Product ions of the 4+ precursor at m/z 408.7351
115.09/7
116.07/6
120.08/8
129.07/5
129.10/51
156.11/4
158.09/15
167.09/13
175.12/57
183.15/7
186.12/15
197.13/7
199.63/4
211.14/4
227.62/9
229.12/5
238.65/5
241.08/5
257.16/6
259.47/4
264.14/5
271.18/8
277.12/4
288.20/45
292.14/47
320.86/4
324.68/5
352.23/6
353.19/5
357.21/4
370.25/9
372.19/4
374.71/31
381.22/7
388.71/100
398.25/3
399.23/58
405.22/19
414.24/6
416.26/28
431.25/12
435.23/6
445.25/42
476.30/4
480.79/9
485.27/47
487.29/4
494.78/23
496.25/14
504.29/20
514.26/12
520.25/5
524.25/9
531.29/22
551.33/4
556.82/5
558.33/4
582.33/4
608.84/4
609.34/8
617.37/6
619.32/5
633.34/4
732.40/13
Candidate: AGKLDPH(cam)LVLDQLR (prob. 85%); or something else (prob. 15%)
Elemental formula: C72H122N22O21
Calculated monoisotopic mass: 1630.9155 Da
Backbone bonds with an ion: 12 of 13
Order not shown by the fragments: A1-G2
Ion assignments:
* 175.12 = y1+
* 288.20 = y2+
* 416.26 = y3+
* 531.29 = y4+
* 129.07 = b2+
* 257.16 = b3+
* 370.25 = b4+
* 485.27 = b5+
* 582.33 = b6+
* 388.71 = b7++
* 259.47 = b7+++
* 445.25 = b8++
* 494.78 = b9++
* 551.33 = b10++
* 608.84 = b11++
* 158.09 = y1-NH3+
* 271.18 = y2-NH3+
* 398.25 = y3-H2O+
* 399.23 = y3-NH3+
* 514.26 = y4-NH3+
* 120.08 = b3-H2O++
* 352.23 = b4-H2O+
* 186.12 = int(GK)
* 229.12 = int(LD)
* 264.14 = int(PH(cam)-CO)
* 292.14 = int(PH(cam))
* 357.21 = int(KLD)
* 405.22 = int(PH(cam)L)
* 414.24 = int(GKLD)
* 504.29 = int(PH(cam)LV)
* 520.25 = int(LDPH(cam))
* 617.37 = int(PH(cam)LVL)
* 732.40 = int(PH(cam)LVLD)

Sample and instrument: Sample: Homo sapiens. Sample details: material: cell-derived xenograft tumor; extract: HA-agarose immunoprecipitate, tryptic digest. Enzyme used for proteolysis: trypsin. Acquisition details: instrument Q Exactive HF, fragmentation HCD.